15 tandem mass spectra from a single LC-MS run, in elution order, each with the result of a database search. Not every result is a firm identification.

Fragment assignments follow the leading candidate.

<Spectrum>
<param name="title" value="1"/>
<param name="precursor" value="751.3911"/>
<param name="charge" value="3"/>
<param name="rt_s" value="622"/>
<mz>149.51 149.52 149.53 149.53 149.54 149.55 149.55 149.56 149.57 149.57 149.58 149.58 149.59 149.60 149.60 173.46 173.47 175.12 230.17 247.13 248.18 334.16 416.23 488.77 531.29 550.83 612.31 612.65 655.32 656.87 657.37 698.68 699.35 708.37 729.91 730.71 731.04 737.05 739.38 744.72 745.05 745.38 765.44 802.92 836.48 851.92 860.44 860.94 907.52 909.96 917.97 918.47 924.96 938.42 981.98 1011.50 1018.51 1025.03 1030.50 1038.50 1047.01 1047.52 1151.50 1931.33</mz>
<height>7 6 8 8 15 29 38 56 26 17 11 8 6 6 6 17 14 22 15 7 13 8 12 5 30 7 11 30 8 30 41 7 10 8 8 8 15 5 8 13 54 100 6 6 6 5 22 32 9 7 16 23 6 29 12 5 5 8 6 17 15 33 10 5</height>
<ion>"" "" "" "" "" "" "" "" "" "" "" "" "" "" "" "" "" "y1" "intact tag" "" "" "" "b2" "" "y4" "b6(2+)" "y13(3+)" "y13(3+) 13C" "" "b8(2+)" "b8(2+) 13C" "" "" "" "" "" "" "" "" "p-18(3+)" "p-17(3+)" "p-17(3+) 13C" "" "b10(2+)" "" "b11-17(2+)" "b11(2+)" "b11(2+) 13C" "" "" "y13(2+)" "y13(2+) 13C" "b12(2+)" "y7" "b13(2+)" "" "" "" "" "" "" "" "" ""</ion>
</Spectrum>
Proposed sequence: (tmt)-ADGNK(tmt)RPDYEDENIR selected as M+2
Certainty: 0.99
Alternatives: none
Intensity explained: 50%

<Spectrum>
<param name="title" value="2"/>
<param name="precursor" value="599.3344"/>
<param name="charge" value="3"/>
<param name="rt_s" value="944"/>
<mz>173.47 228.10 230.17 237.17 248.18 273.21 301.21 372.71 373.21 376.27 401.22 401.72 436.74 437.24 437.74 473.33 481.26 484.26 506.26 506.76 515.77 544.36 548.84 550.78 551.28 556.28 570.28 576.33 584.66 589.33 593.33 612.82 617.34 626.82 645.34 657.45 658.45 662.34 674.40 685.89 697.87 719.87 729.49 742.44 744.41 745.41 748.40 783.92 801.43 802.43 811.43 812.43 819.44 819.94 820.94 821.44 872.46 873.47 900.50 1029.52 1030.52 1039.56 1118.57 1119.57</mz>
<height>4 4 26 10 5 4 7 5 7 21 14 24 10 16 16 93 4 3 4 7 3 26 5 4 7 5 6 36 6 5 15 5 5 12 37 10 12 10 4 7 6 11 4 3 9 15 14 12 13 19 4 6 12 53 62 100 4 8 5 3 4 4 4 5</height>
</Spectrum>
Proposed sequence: no confident match

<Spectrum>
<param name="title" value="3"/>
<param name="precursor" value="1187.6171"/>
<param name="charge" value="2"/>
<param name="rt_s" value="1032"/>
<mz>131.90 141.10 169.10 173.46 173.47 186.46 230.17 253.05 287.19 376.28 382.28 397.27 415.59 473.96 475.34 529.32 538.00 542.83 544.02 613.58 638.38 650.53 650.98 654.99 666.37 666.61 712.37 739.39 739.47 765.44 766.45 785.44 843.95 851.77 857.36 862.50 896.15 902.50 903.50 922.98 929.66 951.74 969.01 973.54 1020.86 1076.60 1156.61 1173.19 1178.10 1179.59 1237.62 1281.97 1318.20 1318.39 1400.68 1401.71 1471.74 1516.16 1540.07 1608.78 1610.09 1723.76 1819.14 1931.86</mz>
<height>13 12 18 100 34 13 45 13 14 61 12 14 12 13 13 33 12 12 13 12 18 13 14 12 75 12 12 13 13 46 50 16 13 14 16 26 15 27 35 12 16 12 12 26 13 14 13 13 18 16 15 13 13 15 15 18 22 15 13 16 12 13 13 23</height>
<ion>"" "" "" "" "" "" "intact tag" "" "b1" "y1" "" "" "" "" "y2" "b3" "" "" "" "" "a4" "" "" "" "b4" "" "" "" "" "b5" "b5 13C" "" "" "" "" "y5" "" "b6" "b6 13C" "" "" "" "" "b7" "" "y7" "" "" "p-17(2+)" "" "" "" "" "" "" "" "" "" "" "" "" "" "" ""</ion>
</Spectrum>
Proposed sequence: (tmt)-GIEHVHAYC(cam)VDNC(cam)LVK(tmt) selected as M+2
Certainty: 0.99
Alternatives: none
Intensity explained: 39%

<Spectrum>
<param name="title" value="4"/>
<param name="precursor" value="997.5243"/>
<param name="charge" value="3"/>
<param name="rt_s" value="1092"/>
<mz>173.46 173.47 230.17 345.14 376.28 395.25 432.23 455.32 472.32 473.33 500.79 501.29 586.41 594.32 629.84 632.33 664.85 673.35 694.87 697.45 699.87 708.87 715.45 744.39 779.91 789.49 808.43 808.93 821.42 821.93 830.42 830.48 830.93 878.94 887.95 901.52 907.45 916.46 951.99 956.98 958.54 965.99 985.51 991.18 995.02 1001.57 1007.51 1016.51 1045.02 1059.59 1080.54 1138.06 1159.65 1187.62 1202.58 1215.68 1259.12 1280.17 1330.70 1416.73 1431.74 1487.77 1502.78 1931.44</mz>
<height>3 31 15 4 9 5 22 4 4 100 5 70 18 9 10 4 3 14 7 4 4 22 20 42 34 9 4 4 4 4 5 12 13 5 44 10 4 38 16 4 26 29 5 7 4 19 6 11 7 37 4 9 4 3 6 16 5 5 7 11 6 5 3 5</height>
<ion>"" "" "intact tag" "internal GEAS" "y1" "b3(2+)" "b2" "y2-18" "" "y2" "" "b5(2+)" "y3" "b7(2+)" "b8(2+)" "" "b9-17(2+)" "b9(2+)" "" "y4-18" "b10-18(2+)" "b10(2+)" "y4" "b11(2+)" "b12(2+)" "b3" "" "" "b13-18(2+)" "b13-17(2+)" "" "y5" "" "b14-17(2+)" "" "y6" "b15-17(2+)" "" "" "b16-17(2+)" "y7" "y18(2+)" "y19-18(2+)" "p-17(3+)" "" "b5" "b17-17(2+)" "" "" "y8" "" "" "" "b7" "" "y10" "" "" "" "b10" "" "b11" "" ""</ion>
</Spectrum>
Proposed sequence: (tmt)-SDK(tmt)PN(deam)GEASAAATNGVTGADELPK(tmt) selected as M+2
Certainty: 0.90
Alternatives: none
Intensity explained: 71%

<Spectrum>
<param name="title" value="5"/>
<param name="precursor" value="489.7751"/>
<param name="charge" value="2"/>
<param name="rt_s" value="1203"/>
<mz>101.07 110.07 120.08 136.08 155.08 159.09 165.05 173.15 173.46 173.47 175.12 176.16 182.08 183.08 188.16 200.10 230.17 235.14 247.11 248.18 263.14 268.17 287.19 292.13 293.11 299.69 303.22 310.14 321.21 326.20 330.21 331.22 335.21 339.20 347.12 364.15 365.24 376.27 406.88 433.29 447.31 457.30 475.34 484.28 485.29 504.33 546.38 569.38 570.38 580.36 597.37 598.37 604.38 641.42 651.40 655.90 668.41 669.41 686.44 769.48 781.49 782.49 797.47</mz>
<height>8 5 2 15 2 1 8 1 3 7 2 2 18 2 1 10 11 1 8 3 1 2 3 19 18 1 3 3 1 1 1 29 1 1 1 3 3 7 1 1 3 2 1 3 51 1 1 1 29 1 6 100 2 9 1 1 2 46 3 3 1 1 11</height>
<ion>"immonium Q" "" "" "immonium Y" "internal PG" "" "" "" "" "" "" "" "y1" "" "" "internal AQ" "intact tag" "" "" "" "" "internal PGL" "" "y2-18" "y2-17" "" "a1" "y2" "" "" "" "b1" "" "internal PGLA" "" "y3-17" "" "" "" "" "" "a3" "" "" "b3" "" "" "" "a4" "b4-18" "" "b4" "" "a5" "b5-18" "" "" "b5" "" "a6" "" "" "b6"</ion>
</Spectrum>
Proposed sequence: (tmt)-TPGLAQY
Certainty: 0.98
Alternatives: none
Error: -2.9 ppm; Intensity explained: 81%; Cleavage: one end was not made by the enzyme

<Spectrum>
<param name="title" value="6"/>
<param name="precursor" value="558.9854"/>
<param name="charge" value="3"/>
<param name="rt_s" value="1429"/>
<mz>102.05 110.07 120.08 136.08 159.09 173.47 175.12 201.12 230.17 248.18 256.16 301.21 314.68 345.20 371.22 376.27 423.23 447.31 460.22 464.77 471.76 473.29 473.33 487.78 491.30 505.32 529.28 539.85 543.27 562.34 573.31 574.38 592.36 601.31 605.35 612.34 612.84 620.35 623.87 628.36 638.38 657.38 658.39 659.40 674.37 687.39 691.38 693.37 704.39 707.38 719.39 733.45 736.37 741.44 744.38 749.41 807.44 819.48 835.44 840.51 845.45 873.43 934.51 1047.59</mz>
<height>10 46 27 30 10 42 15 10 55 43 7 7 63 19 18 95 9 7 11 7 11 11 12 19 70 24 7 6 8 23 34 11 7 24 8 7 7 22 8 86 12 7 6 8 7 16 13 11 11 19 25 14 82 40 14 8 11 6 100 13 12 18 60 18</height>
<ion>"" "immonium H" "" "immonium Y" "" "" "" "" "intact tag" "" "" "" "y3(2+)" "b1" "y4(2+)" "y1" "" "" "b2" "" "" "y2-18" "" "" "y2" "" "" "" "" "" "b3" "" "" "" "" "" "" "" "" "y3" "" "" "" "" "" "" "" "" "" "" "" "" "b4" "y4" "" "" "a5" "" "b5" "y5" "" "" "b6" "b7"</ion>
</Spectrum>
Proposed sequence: (tmt)-N(deam)DLYVVIHDK(tmt)
Certainty: 0.99
Alternatives: none
Error: -3.0 ppm; Intensity explained: 59%

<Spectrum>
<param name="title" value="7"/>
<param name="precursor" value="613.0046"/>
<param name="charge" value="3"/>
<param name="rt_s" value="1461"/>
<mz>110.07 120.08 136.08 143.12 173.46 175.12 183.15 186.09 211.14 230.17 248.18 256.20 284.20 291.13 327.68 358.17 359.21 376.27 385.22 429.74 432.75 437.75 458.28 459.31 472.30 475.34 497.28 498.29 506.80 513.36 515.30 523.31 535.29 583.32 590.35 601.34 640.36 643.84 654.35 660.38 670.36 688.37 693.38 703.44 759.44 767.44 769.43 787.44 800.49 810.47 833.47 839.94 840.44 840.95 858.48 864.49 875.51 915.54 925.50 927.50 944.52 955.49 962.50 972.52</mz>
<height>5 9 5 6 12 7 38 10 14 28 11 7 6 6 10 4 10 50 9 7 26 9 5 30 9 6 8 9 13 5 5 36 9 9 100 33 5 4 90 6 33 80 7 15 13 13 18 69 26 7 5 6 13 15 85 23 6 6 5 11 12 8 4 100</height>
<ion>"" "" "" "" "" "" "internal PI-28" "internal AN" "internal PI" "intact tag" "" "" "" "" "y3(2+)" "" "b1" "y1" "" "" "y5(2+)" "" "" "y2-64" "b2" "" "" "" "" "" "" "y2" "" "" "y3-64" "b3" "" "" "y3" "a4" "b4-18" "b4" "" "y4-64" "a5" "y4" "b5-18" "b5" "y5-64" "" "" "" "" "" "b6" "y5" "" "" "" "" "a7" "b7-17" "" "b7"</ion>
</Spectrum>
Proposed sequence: (tmt)-ELESVANPIMM(ox)K(tmt) selected as M+1
Certainty: 0.99
Alternatives: none
Intensity explained: 79%

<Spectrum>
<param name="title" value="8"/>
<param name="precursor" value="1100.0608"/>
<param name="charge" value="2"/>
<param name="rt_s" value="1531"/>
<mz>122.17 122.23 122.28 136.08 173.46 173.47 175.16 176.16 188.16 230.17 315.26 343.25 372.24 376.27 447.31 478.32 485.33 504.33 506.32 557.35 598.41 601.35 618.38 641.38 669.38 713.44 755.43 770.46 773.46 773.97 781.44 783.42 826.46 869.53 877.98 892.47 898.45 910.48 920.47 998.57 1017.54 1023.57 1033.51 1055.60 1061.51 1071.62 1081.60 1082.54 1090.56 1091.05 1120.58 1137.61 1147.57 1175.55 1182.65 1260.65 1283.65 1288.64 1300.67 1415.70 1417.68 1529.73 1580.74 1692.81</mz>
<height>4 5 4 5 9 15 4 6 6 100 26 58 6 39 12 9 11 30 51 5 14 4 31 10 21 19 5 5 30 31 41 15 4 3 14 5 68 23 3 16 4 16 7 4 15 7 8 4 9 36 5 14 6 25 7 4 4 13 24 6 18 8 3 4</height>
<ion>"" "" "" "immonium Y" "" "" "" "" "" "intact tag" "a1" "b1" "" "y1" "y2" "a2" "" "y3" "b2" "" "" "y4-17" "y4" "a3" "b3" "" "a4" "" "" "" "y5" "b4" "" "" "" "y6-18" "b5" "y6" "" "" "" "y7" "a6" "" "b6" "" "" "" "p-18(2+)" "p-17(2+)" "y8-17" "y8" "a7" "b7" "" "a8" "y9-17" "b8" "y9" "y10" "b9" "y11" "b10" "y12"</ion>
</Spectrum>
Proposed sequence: (tmt)-LYYNDYNLEYNGAK(tmt) selected as M+1
Certainty: 0.99
Alternatives: none
Intensity explained: 76%

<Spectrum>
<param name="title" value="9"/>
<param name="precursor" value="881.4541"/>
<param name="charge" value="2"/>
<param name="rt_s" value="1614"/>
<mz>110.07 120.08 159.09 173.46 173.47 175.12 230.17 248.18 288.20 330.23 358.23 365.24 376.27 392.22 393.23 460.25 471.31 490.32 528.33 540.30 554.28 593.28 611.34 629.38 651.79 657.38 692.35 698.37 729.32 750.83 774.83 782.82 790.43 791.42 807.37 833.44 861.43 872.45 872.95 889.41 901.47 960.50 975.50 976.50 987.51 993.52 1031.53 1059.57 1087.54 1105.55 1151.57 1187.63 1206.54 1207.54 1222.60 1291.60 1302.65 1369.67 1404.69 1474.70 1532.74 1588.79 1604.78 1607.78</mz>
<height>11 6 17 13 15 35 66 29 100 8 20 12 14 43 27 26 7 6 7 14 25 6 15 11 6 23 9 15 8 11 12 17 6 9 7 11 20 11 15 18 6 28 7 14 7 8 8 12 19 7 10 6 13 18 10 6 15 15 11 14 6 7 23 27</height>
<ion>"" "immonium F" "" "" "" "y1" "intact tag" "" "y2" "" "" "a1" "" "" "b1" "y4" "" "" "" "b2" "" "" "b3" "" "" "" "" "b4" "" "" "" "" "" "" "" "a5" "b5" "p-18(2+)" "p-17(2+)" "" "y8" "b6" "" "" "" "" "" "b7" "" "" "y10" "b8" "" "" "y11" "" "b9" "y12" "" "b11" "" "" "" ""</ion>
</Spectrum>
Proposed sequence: (tmt)-YFASYVVQN(deam)GDIR
Certainty: 0.99
Alternatives: none
Error: +0.0 ppm; Intensity explained: 47%

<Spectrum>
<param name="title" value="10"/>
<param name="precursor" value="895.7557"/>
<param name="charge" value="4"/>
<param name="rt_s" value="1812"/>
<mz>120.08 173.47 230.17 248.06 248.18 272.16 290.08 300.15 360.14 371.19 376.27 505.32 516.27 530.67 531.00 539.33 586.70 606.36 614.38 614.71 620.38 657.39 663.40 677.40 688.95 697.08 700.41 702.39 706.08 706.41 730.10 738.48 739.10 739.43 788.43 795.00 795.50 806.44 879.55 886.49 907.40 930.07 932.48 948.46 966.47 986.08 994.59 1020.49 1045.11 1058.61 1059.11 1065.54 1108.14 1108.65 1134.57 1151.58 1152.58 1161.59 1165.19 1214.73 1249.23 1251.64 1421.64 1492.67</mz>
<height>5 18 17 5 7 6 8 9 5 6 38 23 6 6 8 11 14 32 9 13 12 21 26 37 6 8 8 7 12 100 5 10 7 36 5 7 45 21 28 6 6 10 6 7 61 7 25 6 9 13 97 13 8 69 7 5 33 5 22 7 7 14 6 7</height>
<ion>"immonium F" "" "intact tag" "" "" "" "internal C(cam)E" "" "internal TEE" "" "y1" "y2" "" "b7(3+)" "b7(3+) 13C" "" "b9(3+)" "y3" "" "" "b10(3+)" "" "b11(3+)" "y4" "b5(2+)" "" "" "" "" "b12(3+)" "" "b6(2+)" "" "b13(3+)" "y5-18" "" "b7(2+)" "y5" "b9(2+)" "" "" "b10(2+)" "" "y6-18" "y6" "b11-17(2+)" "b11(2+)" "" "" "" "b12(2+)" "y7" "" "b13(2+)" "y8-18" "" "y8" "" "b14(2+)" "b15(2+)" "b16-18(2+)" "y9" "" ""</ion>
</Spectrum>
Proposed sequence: (tmt)-K(tmt)K(tmt)FE(cam)VVNPATEEVIVSVC(cam)EATEK(tmt)
Certainty: 0.70
Alternatives: none

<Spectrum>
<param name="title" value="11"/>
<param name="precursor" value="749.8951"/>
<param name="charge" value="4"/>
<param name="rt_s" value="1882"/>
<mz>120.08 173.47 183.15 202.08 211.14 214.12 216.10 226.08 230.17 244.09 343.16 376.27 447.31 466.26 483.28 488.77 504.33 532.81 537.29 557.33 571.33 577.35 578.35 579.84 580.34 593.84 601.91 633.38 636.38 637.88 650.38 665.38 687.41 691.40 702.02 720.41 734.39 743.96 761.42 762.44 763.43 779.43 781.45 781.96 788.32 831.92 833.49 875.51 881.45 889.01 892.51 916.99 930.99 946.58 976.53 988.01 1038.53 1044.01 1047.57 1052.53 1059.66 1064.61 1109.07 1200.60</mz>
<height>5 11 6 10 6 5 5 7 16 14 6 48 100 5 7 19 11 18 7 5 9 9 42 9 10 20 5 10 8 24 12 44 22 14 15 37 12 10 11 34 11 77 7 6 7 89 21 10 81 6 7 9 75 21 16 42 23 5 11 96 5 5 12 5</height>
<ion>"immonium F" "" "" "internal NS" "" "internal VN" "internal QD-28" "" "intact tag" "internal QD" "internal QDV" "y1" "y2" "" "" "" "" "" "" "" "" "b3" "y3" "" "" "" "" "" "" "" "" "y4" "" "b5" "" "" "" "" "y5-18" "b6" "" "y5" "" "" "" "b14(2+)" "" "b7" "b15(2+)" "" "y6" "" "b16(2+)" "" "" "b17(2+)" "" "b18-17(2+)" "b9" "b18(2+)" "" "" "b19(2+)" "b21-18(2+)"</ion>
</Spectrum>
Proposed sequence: (tmt)-SFLGGALGDTDRQDVVNEINSMAK(tmt) selected as M+1
Certainty: 0.99
Alternatives: none
Intensity explained: 66%

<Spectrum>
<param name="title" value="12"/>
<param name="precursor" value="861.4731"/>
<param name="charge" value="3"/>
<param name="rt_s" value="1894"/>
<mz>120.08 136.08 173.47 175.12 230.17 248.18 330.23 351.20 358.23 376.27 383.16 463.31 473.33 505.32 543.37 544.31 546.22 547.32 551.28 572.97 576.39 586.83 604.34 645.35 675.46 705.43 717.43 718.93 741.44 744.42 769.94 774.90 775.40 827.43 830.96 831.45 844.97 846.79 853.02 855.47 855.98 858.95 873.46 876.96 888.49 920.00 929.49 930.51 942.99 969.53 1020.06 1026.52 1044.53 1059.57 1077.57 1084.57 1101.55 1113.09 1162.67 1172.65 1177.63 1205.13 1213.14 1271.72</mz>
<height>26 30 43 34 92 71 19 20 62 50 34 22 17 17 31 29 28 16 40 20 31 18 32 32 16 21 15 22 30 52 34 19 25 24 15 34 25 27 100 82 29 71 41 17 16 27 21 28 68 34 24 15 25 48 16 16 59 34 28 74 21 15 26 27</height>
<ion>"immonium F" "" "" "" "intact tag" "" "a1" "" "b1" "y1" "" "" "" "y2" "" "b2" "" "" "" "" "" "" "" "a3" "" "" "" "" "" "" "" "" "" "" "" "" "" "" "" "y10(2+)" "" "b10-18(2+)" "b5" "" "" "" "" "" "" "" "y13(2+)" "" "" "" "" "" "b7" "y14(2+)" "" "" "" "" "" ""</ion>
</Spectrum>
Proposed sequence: (tmt)-QWESLNNEFK(tmt)ETIQ(deam)K(tmt)
Certainty: 0.50
Alternatives: none

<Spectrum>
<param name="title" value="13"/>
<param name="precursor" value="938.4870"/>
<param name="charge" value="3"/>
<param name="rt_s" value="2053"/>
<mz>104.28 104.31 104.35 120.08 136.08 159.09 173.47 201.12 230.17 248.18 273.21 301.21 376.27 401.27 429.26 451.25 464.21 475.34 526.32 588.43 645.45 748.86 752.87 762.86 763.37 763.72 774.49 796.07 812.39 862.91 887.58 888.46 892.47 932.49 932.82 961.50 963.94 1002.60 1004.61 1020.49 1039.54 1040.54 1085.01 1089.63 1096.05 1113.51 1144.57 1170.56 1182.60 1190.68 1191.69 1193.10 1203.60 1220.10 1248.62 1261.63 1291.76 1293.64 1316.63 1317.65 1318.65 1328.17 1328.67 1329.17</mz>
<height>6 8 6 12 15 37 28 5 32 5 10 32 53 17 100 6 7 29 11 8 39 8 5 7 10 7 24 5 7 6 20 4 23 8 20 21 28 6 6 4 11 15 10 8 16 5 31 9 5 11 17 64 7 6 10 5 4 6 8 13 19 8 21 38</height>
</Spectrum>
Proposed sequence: unassigned

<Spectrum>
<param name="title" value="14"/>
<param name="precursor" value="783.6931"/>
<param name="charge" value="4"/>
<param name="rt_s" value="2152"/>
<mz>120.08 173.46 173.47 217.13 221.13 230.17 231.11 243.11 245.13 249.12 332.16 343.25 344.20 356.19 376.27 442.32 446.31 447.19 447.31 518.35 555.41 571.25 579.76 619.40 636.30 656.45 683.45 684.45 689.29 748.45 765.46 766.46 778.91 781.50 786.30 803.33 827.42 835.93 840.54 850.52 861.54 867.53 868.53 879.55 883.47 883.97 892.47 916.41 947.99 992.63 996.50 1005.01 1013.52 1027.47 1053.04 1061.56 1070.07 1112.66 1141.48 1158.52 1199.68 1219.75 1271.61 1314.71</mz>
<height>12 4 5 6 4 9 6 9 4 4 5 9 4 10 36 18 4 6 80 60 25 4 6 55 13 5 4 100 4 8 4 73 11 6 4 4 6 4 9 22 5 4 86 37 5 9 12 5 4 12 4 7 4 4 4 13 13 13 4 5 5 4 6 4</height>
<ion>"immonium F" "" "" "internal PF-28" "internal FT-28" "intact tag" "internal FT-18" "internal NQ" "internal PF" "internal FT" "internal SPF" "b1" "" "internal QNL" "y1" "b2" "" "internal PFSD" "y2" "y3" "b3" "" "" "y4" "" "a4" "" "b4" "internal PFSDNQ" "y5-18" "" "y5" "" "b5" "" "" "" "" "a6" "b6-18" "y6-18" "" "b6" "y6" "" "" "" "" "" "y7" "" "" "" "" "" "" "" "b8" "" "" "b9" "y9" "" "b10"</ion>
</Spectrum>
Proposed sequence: (tmt)-IVLEPSPFSDNQNLQNLLIFTAAK(tmt) selected as M+1
Certainty: 0.99
Alternatives: none
Intensity explained: 81%

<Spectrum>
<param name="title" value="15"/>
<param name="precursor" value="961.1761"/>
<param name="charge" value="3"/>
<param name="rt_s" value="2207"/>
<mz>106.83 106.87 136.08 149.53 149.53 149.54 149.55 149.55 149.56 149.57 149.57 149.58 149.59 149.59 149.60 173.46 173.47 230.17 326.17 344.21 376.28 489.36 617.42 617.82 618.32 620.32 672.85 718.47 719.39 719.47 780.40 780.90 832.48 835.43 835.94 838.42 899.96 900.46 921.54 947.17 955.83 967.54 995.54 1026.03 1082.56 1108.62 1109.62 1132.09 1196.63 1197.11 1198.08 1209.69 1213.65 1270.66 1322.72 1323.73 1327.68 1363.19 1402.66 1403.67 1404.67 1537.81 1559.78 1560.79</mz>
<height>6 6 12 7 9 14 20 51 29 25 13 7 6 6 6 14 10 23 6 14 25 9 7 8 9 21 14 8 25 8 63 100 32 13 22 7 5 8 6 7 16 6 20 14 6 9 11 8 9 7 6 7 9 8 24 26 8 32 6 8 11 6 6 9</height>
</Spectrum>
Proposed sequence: none found

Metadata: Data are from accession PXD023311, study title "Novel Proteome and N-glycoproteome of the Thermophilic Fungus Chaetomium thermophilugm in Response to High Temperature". Sampled organism(s): Thermochaetoides thermophila. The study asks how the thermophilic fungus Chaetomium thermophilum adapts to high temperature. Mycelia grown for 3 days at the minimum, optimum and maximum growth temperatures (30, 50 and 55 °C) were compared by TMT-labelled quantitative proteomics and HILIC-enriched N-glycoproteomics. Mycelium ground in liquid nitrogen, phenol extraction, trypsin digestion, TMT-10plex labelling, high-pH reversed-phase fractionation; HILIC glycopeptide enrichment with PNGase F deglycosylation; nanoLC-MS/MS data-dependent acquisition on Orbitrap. Sample details: strain: CGMCC 3.17990; material: mycelium; medium: CCM medium; time: 3 days growth; temperature: 30, 50 and 55 °C mixed in one TMT set; fraction: 3. Digestion of the proteins employed trypsin. Setup: Q Exactive Plus, HCD.